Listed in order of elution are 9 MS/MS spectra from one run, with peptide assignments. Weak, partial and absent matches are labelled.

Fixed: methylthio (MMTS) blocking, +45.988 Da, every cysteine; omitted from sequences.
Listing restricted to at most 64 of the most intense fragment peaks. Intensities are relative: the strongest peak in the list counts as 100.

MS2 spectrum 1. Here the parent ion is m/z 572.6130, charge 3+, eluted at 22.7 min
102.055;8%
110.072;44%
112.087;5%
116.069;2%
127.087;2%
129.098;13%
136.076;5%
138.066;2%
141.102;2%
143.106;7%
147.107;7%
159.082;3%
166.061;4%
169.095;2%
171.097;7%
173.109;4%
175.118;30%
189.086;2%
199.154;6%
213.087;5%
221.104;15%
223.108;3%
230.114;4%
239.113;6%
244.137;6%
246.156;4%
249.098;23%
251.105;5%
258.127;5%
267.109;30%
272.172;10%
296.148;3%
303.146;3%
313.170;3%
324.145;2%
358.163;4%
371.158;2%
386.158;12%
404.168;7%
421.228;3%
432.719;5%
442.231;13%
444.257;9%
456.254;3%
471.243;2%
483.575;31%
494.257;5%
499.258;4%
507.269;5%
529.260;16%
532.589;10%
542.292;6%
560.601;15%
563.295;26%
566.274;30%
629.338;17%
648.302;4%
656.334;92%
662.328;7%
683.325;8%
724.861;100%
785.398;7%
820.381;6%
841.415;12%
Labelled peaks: {"724.86": "y12^2+", "656.33": "y11^2+", "110.07": "immonium H", "483.58": "y12^3+", "566.27": "precursor-H2O^3+", "175.12": "y1", "267.11": "b2", "563.30": "y10^2+", "249.10": "b2-H2O", "629.34": "y6", "529.26": "y13^3+", "386.16": "b3-H2O", "841.42": "y8", "444.26": "y4", "102.06": "a1", "404.17": "b3", "239.11": "a2", "112.09": "immonium R-NH3", "213.09": "internal PD", "499.26": "y9^2+", "471.24": "internal WQR", "324.15": "internal HW"}
Proposed peptide: EHHWQRPDGQPATR via the M+1 peak, confident, 99%
Modified residues: none; Intensity explained: 69%; Measured neutral mass: 1714.817 Da (M+1 peak); Residues whose order the peaks leave open: P7-D8, G9-Q10, P11-T13

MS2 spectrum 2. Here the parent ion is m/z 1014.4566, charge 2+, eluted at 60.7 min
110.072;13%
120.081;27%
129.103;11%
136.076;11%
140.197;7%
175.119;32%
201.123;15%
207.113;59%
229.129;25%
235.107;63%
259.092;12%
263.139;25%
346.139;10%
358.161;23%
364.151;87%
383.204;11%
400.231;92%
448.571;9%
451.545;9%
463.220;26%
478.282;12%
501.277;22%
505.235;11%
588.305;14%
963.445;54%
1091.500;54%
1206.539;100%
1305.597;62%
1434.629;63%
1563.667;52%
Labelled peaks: {"1206.54": "y11", "400.23": "y3", "364.15": "b3", "235.11": "b2", "1434.63": "y13", "1305.60": "y12", "207.11": "a2", "1091.50": "y10", "963.45": "y9", "1563.67": "y14", "175.12": "y1", "120.08": "immonium F", "463.22": "b4", "358.16": "internal EVE", "501.28": "y4", "588.31": "y5", "259.09": "internal EE", "383.20": "y3-NH3", "346.14": "b3-H2O"}
Proposed peptide: SFEVEEVDQSSNSSTPQR via the M+2 peak, confident, 99%
Modified residues: none; Intensity explained: 85%; Measured neutral mass: 2026.899 Da (M+2 peak); Residues whose order the peaks leave open: S1-F2, S10-S13, P16-Q17

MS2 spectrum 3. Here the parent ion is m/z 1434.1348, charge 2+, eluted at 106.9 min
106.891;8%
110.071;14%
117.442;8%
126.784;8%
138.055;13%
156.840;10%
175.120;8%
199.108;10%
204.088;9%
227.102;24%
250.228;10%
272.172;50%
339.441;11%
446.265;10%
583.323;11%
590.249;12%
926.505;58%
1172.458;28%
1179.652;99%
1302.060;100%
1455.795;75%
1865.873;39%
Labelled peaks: {"1302.06": "y23^2+", "1179.65": "y11", "926.51": "y8", "227.10": "internal PE", "110.07": "immonium H", "590.25": "b5", "583.32": "y5", "446.27": "y4", "199.11": "internal PE-CO"}
Proposed peptide: FDPETNTEDSCTYHPGVPVFHDALK via the M+2 peak, fairly confident, 90%
Modified residues: only the fixed ones; Intensity explained: 55%; Measured neutral mass: 2866.255 Da (M+2 peak); Residues whose order the peaks leave open: F1-D2, P3-T5, N6-H14, P15-V17, P18-F20, D22-K25

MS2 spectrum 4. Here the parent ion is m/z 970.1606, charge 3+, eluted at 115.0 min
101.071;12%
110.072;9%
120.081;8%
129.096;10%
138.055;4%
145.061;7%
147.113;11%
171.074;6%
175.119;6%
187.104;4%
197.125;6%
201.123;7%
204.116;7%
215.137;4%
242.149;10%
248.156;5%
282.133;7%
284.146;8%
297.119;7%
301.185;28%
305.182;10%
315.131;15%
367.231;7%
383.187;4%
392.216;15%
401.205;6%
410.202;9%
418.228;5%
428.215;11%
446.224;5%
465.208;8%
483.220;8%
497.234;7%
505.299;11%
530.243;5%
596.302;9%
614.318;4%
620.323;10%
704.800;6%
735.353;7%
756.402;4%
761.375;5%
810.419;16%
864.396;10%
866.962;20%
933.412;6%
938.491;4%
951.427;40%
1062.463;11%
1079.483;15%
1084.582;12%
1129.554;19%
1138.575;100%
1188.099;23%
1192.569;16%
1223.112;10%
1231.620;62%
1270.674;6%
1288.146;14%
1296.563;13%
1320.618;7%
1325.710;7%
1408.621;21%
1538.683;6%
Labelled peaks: {"1138.58": "y20^2+", "1231.62": "y22^2+", "951.43": "y9", "1188.10": "y21^2+", "1129.55": "y20-H2O^2+", "1192.57": "y11", "315.13": "b4-H2O", "392.22": "y4", "1079.48": "y10", "101.07": "immonium Q", "428.22": "b5-H2O", "1062.46": "y10-NH3", "147.11": "y1", "505.30": "y5", "1223.11": "y22-NH3^2+", "864.40": "y8", "620.32": "y6", "305.18": "y3", "242.15": "internal LQ", "735.35": "y7", "145.06": "b2", "1320.62": "y12", "201.12": "internal LS", "933.41": "y9-H2O", "446.22": "b5", "418.23": "a5", "248.16": "y2", "614.32": "b7-H2O", "756.40": "internal PLRPYE", "215.14": "internal TL"}
Proposed peptide: SGSTLSVPLRPYESLQLQSEDDLSGTK via the M+1 peak, confident, 99%
Modified residues: none; Intensity explained: 61%; Measured neutral mass: 2907.460 Da (M+1 peak); Residues whose order the peaks leave open: S1-G2, S3-L5, P8-L15

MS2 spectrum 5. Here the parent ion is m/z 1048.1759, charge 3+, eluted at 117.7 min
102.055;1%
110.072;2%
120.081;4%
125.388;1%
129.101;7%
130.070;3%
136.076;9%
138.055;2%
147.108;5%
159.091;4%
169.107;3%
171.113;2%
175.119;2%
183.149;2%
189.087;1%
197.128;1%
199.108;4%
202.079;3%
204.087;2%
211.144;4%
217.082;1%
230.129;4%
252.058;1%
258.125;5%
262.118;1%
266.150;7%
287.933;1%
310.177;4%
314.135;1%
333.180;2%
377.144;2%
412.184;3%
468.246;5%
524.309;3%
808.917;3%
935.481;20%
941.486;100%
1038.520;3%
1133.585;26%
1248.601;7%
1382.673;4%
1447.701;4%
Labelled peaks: {"1133.59": "y10", "935.48": "y8", "136.08": "immonium Y", "1248.60": "y11", "129.10": "y1-H2O", "468.25": "y8^2+", "258.13": "b2", "120.08": "immonium F", "230.13": "a2", "310.18": "y2", "159.09": "immonium W", "524.31": "y4", "412.18": "internal PDAQ", "377.14": "internal NFD", "314.14": "internal DPT", "102.06": "immonium E"}
Proposed peptide: AWSEEEGKPVIGVYSNFDPTPDAQTLYK via the M+1 peak, fairly confident, 90%
Modified residues: none; Intensity explained: 39%; Measured neutral mass: 3141.506 Da (M+1 peak); Residues whose order the peaks leave open: A1-W2, S3-F17, P19-T20, P21-Q24, T25-L26, Y27-K28

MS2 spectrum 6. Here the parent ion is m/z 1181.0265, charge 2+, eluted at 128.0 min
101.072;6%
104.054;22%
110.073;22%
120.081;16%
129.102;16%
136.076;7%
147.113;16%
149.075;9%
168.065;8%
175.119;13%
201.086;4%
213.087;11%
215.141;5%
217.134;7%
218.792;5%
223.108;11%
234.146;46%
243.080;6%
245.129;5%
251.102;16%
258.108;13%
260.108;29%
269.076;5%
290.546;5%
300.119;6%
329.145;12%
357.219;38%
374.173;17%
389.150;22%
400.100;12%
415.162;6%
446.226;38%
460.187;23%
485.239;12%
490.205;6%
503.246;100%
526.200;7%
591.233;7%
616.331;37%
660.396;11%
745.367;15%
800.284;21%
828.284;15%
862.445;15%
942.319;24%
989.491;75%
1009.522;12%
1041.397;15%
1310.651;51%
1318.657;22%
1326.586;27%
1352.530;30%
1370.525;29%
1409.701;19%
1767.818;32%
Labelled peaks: {"503.25": "y5", "989.49": "y9", "234.15": "y2", "446.23": "y4", "616.33": "y6", "1352.53": "b12-H2O", "1370.53": "b12", "942.32": "b8", "110.07": "immonium H", "1318.66": "y12", "800.28": "a7", "374.17": "internal PFE", "129.10": "y1-H2O", "120.08": "immonium F", "147.11": "y1", "251.10": "b2", "745.37": "y7", "828.28": "b7", "1041.40": "b9", "400.10": "b3", "329.15": "internal NVD", "485.24": "y5-H2O", "213.09": "internal PD", "223.11": "a2", "217.13": "internal PF-CO", "136.08": "immonium Y", "300.12": "internal PDS", "245.13": "internal PF", "215.14": "internal TL"}
Proposed peptide: SYCFSGHNVDTLPFEIGPDSK via the M+2 peak, confident, 99%
Modified residues: only the fixed ones; Intensity explained: 62%; Measured neutral mass: 2360.038 Da (M+2 peak); Residues whose order the peaks leave open: S1-Y2, F4-H7, D10-L12, P13-F14, P18-D19

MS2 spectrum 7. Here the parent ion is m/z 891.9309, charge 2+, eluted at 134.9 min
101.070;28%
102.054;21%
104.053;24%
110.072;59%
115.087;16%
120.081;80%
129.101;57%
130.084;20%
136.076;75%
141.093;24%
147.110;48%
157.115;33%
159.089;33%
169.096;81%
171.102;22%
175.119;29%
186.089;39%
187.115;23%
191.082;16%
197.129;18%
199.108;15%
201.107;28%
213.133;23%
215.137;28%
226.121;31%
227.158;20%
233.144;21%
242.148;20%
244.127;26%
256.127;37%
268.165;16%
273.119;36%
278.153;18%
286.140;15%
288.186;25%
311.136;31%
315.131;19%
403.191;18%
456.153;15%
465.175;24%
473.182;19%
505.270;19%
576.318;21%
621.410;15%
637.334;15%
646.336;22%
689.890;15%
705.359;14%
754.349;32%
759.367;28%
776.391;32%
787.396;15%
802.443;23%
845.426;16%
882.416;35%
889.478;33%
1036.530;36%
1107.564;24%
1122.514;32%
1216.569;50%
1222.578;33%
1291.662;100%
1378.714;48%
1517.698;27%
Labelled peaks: {"1291.66": "y12", "120.08": "immonium F", "129.10": "y1-H2O", "1378.71": "y13", "147.11": "y1", "186.09": "b2", "256.13": "internal PSA", "1036.53": "y9", "273.12": "b3", "882.42": "precursor-H2O^2+", "889.48": "y8", "776.39": "y7", "759.37": "y7-NH3", "101.07": "a1", "104.05": "immonium M", "646.34": "y12^2+", "576.32": "y5", "102.05": "immonium E", "473.18": "b5-H2O", "315.13": "internal EAN", "278.15": "y2", "637.33": "y12-H2O^2+", "705.36": "y6"}
Proposed peptide: QGSMSPSAFLAEANLMK via the M+1 peak, confident, 99%
Modified residues: none; Intensity explained: 42%; Measured neutral mass: 1781.847 Da (M+1 peak); Residues whose order the peaks leave open: Q1-G2, P6-A8, A13-L15

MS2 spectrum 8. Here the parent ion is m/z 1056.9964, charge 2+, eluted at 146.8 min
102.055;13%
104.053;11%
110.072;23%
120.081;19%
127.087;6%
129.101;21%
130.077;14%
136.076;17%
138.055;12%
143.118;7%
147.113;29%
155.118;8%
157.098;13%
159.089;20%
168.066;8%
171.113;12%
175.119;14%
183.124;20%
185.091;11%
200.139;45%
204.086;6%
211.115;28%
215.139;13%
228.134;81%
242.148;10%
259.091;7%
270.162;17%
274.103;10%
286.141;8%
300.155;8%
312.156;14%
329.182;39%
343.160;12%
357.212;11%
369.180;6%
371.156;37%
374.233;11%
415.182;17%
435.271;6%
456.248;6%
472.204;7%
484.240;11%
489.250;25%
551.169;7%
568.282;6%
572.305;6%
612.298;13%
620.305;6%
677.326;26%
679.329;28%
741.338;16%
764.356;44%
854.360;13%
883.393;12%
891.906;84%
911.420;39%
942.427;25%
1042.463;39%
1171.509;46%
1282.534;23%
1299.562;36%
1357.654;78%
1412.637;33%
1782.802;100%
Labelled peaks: {"1782.80": "y16", "891.91": "y16^2+", "228.13": "b2", "1171.51": "y10", "200.14": "a2", "764.36": "y7", "1042.46": "y9", "329.18": "b3", "911.42": "y8", "371.16": "internal PSGE", "1299.56": "y11", "1412.64": "y12", "147.11": "y1", "677.33": "y6", "942.43": "y17^2+", "1282.53": "y11-NH3", "129.10": "y1-H2O", "120.08": "immonium F", "312.16": "b3-NH3", "215.14": "internal LT", "102.06": "immonium E", "612.30": "internal PSGELQ", "157.10": "internal PS-CO", "343.16": "internal DQV", "883.39": "y16-NH3^2+", "484.24": "internal PSGEL", "104.05": "immonium M", "185.09": "internal PS", "374.23": "y3", "357.21": "y3-NH3", "242.15": "internal LQ", "274.10": "internal SGE", "300.16": "internal GEL", "286.14": "internal TPS", "620.31": "y5"}
Proposed peptide: NLTPSGELQEMFSGMDQVK via the M+2 peak, confident, 99%
Modified residues: none; Intensity explained: 68%; Measured neutral mass: 2111.978 Da (M+2 peak); Residues whose order the peaks leave open: N1-L2, P4-E7, M15-D16, Q17-V18

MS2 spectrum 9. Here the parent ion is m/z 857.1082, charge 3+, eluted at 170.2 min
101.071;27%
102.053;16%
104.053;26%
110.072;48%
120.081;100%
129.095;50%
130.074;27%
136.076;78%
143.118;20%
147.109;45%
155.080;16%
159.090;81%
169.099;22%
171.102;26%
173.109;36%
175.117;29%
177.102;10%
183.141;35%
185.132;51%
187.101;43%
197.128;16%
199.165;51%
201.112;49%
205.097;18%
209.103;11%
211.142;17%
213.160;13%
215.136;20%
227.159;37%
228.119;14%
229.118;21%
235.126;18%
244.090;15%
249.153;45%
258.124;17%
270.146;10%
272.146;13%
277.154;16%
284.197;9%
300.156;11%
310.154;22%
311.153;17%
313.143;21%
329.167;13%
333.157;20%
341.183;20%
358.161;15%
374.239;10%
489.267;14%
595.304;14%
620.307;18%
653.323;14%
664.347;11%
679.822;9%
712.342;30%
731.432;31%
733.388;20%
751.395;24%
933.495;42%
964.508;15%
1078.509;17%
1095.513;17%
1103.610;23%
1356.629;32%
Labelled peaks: {"159.09": "immonium W", "110.07": "immonium H", "933.50": "y8", "104.05": "immonium M", "1103.61": "y10", "733.39": "y6", "620.31": "y5", "102.05": "a1", "489.27": "y4", "664.35": "b7", "300.16": "b3", "374.24": "y3"}
Proposed peptide: EGIVAGHWLENSTAGLSILMDNLK via the M+1 peak, leaning, 80%; else EGIVAGHWLEN[Deamidated]STAGLSILMDNLK, doubtful, 5%
Measured neutral mass: 2568.303 Da (M+1 peak)

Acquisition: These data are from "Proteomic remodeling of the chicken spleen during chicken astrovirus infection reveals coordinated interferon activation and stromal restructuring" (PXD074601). The origin of the sample is Gallus gallus. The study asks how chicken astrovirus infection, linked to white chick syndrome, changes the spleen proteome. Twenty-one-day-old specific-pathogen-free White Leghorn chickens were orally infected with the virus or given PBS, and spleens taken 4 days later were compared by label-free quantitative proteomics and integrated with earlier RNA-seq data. Sample details: strain: specific-pathogen-free White Leghorn; material: spleen; time: 4 days post-infection. Digest: trypsin. The spectra were recorded on Q Exactive.